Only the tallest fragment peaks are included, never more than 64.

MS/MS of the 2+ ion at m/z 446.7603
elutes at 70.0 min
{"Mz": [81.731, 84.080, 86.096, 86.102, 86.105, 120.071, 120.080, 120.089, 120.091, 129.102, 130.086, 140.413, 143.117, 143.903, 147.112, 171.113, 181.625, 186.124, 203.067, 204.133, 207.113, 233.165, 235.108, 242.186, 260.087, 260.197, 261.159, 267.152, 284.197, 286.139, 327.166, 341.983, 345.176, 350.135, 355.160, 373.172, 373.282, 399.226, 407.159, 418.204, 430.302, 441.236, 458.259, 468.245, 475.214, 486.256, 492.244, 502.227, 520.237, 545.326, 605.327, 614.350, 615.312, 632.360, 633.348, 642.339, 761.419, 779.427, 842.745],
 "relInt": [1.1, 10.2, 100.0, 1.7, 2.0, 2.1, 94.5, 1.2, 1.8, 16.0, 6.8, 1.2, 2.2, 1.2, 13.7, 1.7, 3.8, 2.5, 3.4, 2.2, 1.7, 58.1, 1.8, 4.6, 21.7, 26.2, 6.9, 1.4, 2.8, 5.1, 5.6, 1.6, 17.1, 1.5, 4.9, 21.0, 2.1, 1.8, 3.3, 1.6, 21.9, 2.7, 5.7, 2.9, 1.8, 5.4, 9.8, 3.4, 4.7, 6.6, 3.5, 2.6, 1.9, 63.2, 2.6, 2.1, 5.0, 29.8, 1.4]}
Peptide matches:
* LFSDGLLK	firm, 99%
Chemical formula: C42H69N9O12 | Intensity explained: 87% | Cleavages seen: 7 of 7 | Order not shown by the fragments: none
Peaks accounted for:
  84.080 K-17 immonium
  86.096 L/I immonium
  120.080 F immonium
  129.102 y1-18
  130.086 y1-17
  143.117 internal-GL-28
  147.112 y1
  171.113 internal-GL
  203.067 internal-SD
  207.113 internal-FS-28
  233.165 a2
  235.108 internal-FS
  242.186 y2-18
  260.087 internal-SDG
  260.197 y2
  261.159 b2
  284.197 internal-GLL
  286.139 internal-DGL
  350.135 internal-FSD
  373.172 internal-SDGL
  373.282 y3
  399.226 internal-DGLL
  430.302 y4
  492.244 a5
  502.227 b5-18
  520.237 b5
  545.326 y5
  614.350 y6-18
  615.312 b6-18
  632.360 y6
  761.419 y7-18
  779.427 y7

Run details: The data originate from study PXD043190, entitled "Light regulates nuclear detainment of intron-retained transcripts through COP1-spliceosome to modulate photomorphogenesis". The analysed material came from Arabidopsis thaliana. Sample conditions: genotype: DCS3 overexpression (HA tag); treatment: immunoprecipitation bait DCS3 (HA tag). Proteins were subjected to digestion with trypsin. Instrument used: Orbitrap Fusion. Fragmentation used: HCD.